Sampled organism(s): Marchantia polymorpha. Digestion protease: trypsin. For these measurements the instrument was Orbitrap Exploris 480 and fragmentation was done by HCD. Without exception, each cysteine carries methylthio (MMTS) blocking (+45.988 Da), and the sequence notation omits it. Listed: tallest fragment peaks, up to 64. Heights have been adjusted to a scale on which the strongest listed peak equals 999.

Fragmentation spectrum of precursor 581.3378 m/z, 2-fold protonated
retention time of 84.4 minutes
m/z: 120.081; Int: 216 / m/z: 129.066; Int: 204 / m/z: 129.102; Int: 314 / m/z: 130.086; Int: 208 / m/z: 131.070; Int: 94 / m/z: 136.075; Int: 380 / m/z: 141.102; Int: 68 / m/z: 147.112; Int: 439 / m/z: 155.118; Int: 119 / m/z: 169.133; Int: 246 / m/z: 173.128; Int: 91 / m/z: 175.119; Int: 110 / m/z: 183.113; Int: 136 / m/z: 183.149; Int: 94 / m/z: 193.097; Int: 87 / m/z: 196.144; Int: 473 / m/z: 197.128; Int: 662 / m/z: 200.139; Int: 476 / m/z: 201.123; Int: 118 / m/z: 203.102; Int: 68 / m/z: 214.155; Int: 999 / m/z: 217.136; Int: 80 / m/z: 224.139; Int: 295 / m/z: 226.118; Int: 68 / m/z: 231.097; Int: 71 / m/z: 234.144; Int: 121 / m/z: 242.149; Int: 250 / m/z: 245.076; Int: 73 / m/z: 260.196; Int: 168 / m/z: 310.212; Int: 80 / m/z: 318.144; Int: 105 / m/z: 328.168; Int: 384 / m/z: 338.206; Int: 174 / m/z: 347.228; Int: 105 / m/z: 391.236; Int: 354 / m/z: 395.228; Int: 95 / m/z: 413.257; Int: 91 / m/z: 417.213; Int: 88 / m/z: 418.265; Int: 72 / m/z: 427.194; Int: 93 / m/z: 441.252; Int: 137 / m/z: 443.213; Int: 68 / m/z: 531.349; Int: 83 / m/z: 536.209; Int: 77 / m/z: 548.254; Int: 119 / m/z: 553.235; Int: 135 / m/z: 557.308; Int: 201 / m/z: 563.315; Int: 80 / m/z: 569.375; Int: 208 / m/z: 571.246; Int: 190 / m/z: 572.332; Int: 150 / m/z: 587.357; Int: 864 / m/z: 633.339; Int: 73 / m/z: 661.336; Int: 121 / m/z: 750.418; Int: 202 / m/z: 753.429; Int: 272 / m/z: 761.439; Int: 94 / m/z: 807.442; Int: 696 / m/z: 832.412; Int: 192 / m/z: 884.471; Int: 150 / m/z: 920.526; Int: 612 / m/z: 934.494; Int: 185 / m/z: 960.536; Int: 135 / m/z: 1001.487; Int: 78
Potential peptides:
  QIIGYPVMIK (prob. 99%)
PTMs: none
Theoretical neutral mass: 1160.6628 Da
Explained intensity: 63%
Backbone bonds with an ion: 7 of 9
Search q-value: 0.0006
From protein: Uncharacterized protein (AXG93_399s1250, A0A176WL04)
Neutral mass: 1160.661 Da
Order taken from the database: Q1-I2, P6-V7
Peak annotations: y1 147.112, y2 260.196, y3 391.236, y5 587.357, y6 750.418, y7 807.442, y8 920.526, b2 242.149, y1-H2O 129.102, y1-NH3 130.086, b2-H2O 224.139, b3-NH3 338.206, b4-NH3 395.228, b5-H2O 557.308, b7-H2O 753.429, b8-H2O 884.471, a2 214.155, precursor-H2O++ 572.332, int PV-CO 169.133, int PV 197.128, int GYP 318.144, int PVM 328.168, int GYPV 417.213, int PVMI 441.252, imm. Y 136.075